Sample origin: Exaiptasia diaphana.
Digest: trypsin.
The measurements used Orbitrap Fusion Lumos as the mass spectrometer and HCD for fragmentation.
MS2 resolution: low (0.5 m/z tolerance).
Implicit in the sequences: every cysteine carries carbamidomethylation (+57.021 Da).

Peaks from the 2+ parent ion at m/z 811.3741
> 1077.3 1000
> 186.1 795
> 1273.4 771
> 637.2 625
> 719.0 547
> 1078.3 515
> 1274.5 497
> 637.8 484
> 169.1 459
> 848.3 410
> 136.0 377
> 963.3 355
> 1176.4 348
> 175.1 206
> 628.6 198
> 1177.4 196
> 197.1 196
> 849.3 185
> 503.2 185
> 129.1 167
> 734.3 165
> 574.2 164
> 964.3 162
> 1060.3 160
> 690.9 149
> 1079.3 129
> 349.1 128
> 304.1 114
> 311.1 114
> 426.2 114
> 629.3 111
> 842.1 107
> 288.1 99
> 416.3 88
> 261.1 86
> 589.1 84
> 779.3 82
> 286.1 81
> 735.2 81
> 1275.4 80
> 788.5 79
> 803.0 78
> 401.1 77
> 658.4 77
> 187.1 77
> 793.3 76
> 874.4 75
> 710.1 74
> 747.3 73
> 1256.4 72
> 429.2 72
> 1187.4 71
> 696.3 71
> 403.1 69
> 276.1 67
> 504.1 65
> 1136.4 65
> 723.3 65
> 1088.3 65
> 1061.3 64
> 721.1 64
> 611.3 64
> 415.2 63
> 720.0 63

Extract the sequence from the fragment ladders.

The precursor appears at m/z 811.3741 with charge 2+; its neutral mass is 1620.734 Da.

y ions, from the C-terminus, starting at water plus a proton (19.018):
y1 175.1: +156.1 = R
y2 288.1: +113.0 = L/I
y3 416.3: +128.2 = K/Q
y4 503.2: +86.9 = S
y5 574.2: +71.0 = A
y6 734.3: +160.1 = C(+57.02)
y7 848.3: +114.0 = N
y8 963.3: +115.0 = D
y9 1077.3: +114.0 = N
y10 1176.4: +99.1 = V
y11 1273.4: +97.0 = P
Beyond the last y ion, up to the whole peptide (MH+): 348.3 = residues left unassigned

b series read N-terminus first; origin at a proton (1.007):
b2 186.1: +185.1 = a gap that could be A + N, or G + K/Q
b3 349.1: +163.0 = Y

Result: <gap 185.1>YPVNDNCAS(K/Q)LR, incomplete where a mass is shown. L is written for L/I.

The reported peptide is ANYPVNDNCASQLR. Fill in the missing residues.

185.1: AN, 185.080 by calculation
Calculated mass 1620.731 Da; observed 1620.734 Da.

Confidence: very strong, 99%
Labelled peaks: immonium Y at 136.0 | y(1) at 175.1 | b(2) at 186.1 | y(2) at 288.1 | b(3) at 349.1 | y(3) at 416.3 | b(4)-NH3 at 429.2 | y(4) at 503.2 | y(4) isotope at 504.1 | y(5) at 574.2 | y(11)^2+ at 637.2 | y(12)^2+ at 719.0 | y(6) at 734.3 | y(6) isotope at 735.2 | y(7) at 848.3 | y(7) isotope at 849.3 | y(8) at 963.3 | y(8) isotope at 964.3 | y(9)-NH3 at 1060.3 | y(9)-NH3 isotope at 1061.3 | y(9) at 1077.3 | y(9) isotope at 1078.3 | y(10) at 1176.4 | y(10) isotope at 1177.4 | y(11)-NH3 at 1256.4 | y(11) at 1273.4 | y(11) isotope at 1274.5